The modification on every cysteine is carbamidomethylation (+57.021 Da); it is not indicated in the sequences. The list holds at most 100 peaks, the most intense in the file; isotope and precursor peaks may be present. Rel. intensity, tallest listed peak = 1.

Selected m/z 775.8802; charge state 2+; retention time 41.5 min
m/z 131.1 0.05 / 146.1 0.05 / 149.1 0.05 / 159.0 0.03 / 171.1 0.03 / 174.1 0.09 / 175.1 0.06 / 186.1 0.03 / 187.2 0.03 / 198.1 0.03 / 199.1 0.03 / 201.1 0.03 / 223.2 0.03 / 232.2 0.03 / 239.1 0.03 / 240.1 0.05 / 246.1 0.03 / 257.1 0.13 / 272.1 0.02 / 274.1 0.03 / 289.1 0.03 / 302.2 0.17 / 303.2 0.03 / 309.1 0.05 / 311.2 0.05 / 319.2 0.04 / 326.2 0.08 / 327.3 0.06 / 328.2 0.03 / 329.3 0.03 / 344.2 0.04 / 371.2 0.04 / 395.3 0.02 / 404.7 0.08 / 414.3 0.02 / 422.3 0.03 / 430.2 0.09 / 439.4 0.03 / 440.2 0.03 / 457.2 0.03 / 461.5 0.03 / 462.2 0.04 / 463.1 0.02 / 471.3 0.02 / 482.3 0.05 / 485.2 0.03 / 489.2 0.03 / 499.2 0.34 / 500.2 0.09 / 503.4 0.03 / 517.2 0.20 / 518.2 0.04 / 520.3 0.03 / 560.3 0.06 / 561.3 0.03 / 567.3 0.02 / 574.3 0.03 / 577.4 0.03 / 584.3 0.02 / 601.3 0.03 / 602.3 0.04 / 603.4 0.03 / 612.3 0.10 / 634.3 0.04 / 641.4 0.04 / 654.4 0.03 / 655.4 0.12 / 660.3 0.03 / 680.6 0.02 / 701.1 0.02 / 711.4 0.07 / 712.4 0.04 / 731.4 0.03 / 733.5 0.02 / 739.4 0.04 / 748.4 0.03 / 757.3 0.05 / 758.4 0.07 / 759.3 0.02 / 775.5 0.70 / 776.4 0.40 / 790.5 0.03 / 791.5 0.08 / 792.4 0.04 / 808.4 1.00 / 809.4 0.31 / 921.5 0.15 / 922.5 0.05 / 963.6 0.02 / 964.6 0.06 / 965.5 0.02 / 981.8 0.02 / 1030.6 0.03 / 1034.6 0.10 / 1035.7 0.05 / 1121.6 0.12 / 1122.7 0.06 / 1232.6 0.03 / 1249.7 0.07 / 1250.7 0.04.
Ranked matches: {"(+42.01)-MQQSLIPGHNNNR": "firm, 99%"}
Mods: acetylation on the N-terminus; Calculated monoisotopic mass: 1549.7420 Da; Mass error: +2.5 ppm; Matched intensity: 48%; Bonds covered: 8 of 12; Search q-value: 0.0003; Protein match: EF-hand domain-containing protein (Tb11.01.1625, Q383U3); Protein's organism: Trypanosoma brucei; Measured neutral mass: 1549.746 Da
Marked peaks:
289.1,y2
654.4,y5
711.4,y6
808.4,y7
404.7,y7++
921.5,y8
1121.6,y10
1249.7,y11
174.1,b1
302.2,b2
430.2,b3
272.1,y2-NH3
791.5,y7-NH3
1232.6,y11-NH3
612.3,b5-H2O
146.1,a1
274.1,a2
489.2,a4
602.3,a5
499.2,b4-H2O or y4-H2O
517.2,b4 or y4
1034.6,y9 or b9
712.4,y6 M+1
792.4,y7-NH3 M+1
809.4,y7 M+1
922.5,y8 M+1
1122.7,y10 M+1
1250.7,y11 M+1

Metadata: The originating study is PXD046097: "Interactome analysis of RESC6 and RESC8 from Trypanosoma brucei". The sample is from Trypanosoma brucei. Conditions of this sample: strain: procyclic form 29-13; material: mitochondrial extract; extract: streptavidin pulldown of biotinylated proteins; genotype: RESC6-TurboID, RESC14 RNAi. Digest: trypsin. Setup: Orbitrap Fusion Lumos, HCD. Fragment tolerance: 0.5 m/z.